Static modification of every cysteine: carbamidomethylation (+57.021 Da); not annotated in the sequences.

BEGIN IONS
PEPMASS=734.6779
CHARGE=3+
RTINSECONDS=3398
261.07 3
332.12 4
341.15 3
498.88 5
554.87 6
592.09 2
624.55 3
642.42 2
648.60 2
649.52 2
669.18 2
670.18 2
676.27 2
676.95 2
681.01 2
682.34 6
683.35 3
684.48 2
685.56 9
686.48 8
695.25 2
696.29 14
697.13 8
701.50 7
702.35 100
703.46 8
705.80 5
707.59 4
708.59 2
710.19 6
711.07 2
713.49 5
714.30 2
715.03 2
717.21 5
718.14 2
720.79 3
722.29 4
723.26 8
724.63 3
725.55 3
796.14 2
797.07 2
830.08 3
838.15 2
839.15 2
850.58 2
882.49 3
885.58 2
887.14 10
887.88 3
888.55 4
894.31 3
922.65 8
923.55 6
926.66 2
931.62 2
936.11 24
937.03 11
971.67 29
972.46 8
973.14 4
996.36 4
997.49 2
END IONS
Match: IM[Oxidation]APPERDLS[Phospho]PSEGDVAPPK (prob. 0.98)
Mods: oxidation on M2 and phosphorylation on S10; Calculated mass: 2201.0076 Da; Cleavages seen: 4 of 19; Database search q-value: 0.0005; Organism: Mus musculus
Assigned peaks: 702.35 (precursor-H3PO4+++), 971.67 (y18++), 936.11 (y17++), 696.29 (y13++ or b12++), 554.87 (b10-H3PO4++), 498.88 (y10++), 332.12 (b3), 341.15 (y3), 725.55 (y14-H3PO4++), 261.07 (b2)

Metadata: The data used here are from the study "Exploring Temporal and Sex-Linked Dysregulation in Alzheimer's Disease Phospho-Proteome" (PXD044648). Derived from Mus musculus. The sample: material: hippocampus; time: 9 months of age; extract: TiO2-enriched phosphopeptides. Digestion enzyme: trypsin. Peptides were fragmented with CID and the spectra were recorded on LTQ Orbitrap Elite. Fragments were measured at unit resolution, so match them within 0.5 m/z.